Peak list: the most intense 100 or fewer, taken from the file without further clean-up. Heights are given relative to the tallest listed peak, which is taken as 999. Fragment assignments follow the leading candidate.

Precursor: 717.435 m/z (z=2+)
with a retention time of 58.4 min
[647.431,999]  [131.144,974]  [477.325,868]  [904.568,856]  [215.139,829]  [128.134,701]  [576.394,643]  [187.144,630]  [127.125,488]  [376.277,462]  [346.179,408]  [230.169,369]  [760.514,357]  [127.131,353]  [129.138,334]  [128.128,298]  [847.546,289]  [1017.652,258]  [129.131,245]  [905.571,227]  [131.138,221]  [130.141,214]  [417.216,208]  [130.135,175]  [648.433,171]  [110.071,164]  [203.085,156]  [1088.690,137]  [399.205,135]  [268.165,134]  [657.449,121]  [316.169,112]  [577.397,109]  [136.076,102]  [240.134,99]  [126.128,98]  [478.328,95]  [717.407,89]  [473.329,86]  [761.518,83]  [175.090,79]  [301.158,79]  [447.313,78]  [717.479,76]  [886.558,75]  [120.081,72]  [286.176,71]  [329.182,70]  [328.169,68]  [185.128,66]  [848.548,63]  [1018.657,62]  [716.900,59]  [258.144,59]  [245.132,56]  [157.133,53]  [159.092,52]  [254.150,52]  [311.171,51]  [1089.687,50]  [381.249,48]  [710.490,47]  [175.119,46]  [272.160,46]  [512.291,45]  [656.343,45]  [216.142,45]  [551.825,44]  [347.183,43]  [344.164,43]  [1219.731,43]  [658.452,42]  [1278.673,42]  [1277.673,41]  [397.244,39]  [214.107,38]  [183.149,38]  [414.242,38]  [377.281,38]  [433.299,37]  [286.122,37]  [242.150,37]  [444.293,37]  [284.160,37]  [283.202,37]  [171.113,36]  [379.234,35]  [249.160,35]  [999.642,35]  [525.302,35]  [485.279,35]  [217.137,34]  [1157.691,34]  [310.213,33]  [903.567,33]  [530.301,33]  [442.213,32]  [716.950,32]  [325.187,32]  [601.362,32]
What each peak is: 376.277 (y_1+), 477.325 (y_2+), 576.394 (y_3+), 647.431 (y_4+), 760.514 (y_5+), 847.546 (y_6+), 904.568 (y_7+), 1017.652 (y_8+), 1088.690 (y_9+), 1219.731 (y_10+), 215.139 (b_2+), 346.179 (b_3+), 417.216 (b_4+), 530.301 (b_5+), 886.558 (y_7-H2O+), 999.642 (y_8-H2O+), 601.362 (y_10-H2O++), 328.169 (b_3-H2O+), 399.205 (b_4-H2O+), 512.291 (b_5-H2O+), 656.343 (b_7-H2O+), 187.144 (a_2+), 157.133 (int AL-CO), 171.113 (int LG), 175.090 (int MA-CO), 185.128 (int AL), 203.085 (int MA), 217.137 (int LM-CO), 240.134 (int LGS-H2O), 242.150 (int ALG), 245.132 (int LM), 254.150 (int SLA-H2O), 258.144 (int LGS), 272.160 (int SLA), 316.169 (int LMA), 329.182 (int ALGS), 230.169 (cleaved tag), 126.128 (tag reporter), 127.125 (tag reporter), 127.131 (tag reporter), 128.128 (tag reporter), 128.134 (tag reporter), 129.131 (tag reporter), 129.138 (tag reporter), 130.135 (tag reporter), 130.141 (tag reporter), 131.138 (tag reporter), 131.144 (tag reporter), 216.142 (b_2+ iso1), 347.183 (b_3+ iso1), 377.281 (y_1+ iso1), 478.328 (y_2+ iso1), 577.397 (y_3+ iso1), 648.433 (y_4+ iso1), 761.518 (y_5+ iso1), 848.548 (y_6+ iso1), 905.571 (y_7+ iso1), 1018.657 (y_8+ iso1), 1089.687 (y_9+ iso1)
Suggested sequence: TLMALGSLAVTK[TMT6plex] (high)
Mods: a TMT 6/10/11-plex tag on K12
Bond coverage: 10 of 11
Source protein: Transgelin (Tagln, P37804)
Species: Mus musculus
Observed mass: 1432.855 Da

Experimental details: Organism: Mus musculus. Experimental condition: strain: C57BL/6N; sex: male and female mixed in TMT set. Proteolysis: trypsin. Precursors were fragmented using HCD; instrument: Orbitrap Exploris 240.